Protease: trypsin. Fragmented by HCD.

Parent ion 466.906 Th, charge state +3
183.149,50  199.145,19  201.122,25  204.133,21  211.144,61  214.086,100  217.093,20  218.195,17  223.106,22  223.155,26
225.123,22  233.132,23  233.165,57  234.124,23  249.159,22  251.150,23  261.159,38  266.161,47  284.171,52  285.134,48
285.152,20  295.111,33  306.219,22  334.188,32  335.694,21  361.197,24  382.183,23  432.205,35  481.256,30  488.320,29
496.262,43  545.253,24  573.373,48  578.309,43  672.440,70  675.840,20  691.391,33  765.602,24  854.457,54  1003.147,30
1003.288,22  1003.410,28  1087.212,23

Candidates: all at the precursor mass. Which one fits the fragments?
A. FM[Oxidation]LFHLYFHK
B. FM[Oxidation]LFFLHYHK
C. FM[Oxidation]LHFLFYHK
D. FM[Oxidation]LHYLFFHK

Option D: FM[Oxidation]LHYLFFHK. Number of matched b and y ions: 3 for A, 3 for B, 5 for C and 7 for D.

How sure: 0.99
Peak identities: 266.16 y2-H2O, 284.17 y2, 295.11 b2, 481.26 b4-CH4SO, 496.26 y7^2, 545.25 b4, 578.31 y4, 691.39 y5, 854.46 y6